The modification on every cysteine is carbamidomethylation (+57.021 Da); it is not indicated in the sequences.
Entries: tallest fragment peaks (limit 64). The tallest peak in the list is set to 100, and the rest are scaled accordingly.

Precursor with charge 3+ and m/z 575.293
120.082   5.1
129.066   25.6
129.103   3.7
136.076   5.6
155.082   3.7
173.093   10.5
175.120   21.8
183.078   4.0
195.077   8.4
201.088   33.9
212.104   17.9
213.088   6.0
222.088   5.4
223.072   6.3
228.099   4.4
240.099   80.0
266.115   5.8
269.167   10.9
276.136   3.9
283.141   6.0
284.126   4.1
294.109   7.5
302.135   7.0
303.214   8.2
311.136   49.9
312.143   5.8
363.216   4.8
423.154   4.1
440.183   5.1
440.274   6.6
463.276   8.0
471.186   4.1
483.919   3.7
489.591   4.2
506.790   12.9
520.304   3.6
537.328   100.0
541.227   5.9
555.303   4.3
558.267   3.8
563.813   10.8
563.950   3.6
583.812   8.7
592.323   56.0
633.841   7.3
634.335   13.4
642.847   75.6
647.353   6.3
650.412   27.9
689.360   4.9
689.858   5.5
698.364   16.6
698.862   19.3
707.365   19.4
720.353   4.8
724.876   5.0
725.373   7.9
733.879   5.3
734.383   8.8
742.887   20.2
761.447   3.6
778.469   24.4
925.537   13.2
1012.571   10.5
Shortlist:
* [Gln->pyro-Glu]-QQAETGNSFQLPHKR | confident, 99%
Elemental formula: C74H114N24O24
Calculated mass: 1722.8438 Da
Cleavages seen: 13 of 14
Observed mass: 1722.857 Da
Peak annotations: y4 = 537.328; b2 = 240.099; y11^2+ = 642.847; y10^2+ = 592.323; b3 = 311.136; int AE = 201.088; y5 = 650.412; y6 = 778.469; y1 = 175.120; y13^2+ = 742.887; y12^2+ = 707.365; y12-H2O^2+ M+1 = 698.862; a2 = 212.104; y12-H2O^2+ = 698.364; y11-NH3^2+ = 634.335; y7 = 925.537; y8^2+ = 506.790; y4^2+ = 269.167; y9^2+ = 563.813; int AE-CO = 173.093; y8 = 1012.571; y13-H2O^2+ M+1 = 734.383; y10-NH3^2+ = 583.812; y2 = 303.214; y7^2+ = 463.276; b3-NH3 = 294.109; y11-H2O^2+ = 633.841; int AET = 302.135; y3 = 440.274; b2-NH3 = 223.072; a3 = 283.141; b5 = 541.227; b2-H2O = 222.088; y13-H2O^2+ = 733.879; F immonium = 120.082; b4 = 440.183; int PHK = 363.216; y9-NH3^2+ = 555.303; int AET-H2O = 284.126; b4-NH3 = 423.154; int AE-H2O = 183.078; int FQ = 276.136; y4-NH3 = 520.304; y6-NH3 = 761.447

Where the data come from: Sample organism: Homo sapiens. Peptides were fragmented with HCD.